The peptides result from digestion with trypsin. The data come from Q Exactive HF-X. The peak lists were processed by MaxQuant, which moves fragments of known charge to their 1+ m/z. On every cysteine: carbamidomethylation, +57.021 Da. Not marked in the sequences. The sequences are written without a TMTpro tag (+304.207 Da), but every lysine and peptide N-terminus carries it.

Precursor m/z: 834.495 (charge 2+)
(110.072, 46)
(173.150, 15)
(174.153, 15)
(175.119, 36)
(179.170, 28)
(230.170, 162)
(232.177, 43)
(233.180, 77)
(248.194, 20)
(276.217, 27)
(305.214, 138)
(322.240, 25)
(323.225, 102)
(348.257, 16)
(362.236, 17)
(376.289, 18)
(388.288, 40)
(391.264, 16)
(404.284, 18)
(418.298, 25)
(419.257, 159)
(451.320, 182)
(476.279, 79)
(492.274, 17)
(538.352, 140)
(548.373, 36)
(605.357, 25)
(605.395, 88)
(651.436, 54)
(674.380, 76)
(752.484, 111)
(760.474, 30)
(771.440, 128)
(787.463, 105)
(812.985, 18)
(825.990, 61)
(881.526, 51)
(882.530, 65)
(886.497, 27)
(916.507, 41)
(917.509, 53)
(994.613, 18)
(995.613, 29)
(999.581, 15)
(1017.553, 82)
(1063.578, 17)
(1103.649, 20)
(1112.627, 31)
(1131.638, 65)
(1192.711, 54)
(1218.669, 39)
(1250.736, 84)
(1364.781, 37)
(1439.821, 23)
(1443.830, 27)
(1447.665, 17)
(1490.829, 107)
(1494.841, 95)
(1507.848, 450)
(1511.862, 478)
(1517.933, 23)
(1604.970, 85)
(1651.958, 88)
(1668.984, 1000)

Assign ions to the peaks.
y1 at 451.320, y2 at 538.352, y3 at 651.436, y4 at 752.484, y5 at 881.526, y6 at 994.613, y8 at 1192.711, b1 at 419.257, b2 at 476.279, b4 at 674.380, b5 at 787.463, b6 at 916.507, b7 at 1017.553, b8-H2O at 1112.627, a1 at 391.264, tag ion at 305.214

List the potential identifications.
NGPTIETLSK
Confidence: confident